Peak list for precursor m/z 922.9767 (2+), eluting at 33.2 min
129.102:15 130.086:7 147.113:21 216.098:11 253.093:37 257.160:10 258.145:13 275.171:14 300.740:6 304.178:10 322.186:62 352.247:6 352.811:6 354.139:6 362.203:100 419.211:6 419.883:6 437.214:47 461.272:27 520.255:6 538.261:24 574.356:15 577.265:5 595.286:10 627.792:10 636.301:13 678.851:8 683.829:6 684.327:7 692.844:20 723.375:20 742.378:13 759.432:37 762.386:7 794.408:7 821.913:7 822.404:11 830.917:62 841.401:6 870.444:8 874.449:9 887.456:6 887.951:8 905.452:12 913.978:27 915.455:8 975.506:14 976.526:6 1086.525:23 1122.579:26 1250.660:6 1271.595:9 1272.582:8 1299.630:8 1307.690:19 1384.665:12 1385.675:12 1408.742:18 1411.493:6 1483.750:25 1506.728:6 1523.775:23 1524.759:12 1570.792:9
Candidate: ALHDTGKFTDGQLVSQK, 99%
Chemical formula: C80H129N23O27
Monoisotopic mass: 1843.9428 Da
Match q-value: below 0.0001
From protein: Egl nine homolog 1 (EGLN1, Q9GZT9)
Protein's organism: Homo sapiens
Observed mass: 1843.939 Da
Interpreted peaks: 362.203 -> y3 | 830.917 -> y15(2+) | 322.186 -> b3 | 437.214 -> b4 | 759.432 -> y7 | 253.093 -> internal HD | 461.272 -> y4 | 913.978 -> prec-H2O(2+) | 1122.579 -> y10 | 1483.750 -> b14 | 538.261 -> b5 | 1086.525 -> b10 | 1523.775 -> y14 | 147.113 -> y1 | 692.844 -> b13(2+) | 723.375 -> b7 | 1307.690 -> y12 | 1408.742 -> y13 | 129.102 -> y1-H2O | 574.356 -> y5 | 975.506 -> y9 | 275.171 -> y2 | 742.378 -> b14(2+) | 258.145 -> y2-NH3 | 636.301 -> b12(2+) | 1385.675 -> b13 isotope | 1384.665 -> b13 | 216.098 -> internal SQ | 822.404 -> y15-NH3(2+) | 595.286 -> b6 | 304.178 -> b3-H2O | 257.160 -> y2-H2O | 627.792 -> b12-NH3(2+) | 1570.792 -> b15 | 874.449 -> y8 | 1271.595 -> b12 | 870.444 -> b8 | 887.951 -> y16(2+) isotope | 821.913 -> y15-H2O(2+) | 130.086 -> y1-NH3 | 762.386 -> y14(2+) | 684.327 -> b13-NH3(2+) | 1250.660 -> y11 | 887.456 -> y16(2+) | 841.401 -> b16-NH3(2+) | 1506.728 -> y14-NH3 | 354.139 -> internal HDT | 520.255 -> b5-H2O | 683.829 -> b13-H2O(2+) | 577.265 -> b6-H2O

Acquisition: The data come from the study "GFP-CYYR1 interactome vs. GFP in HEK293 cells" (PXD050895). The sample was prepared from Homo sapiens. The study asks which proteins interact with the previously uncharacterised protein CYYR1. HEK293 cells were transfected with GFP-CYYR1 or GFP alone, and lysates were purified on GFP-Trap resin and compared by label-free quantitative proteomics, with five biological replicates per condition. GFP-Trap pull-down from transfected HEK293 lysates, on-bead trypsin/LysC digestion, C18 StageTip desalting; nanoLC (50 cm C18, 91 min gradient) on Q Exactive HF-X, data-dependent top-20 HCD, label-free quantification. Recorded for this sample: strain: HEK293; material: cell lysate; extract: GFP-Trap affinity pull-down. Digestion: trypsin. Instrument and fragmentation method: Q Exactive HF-X, HCD.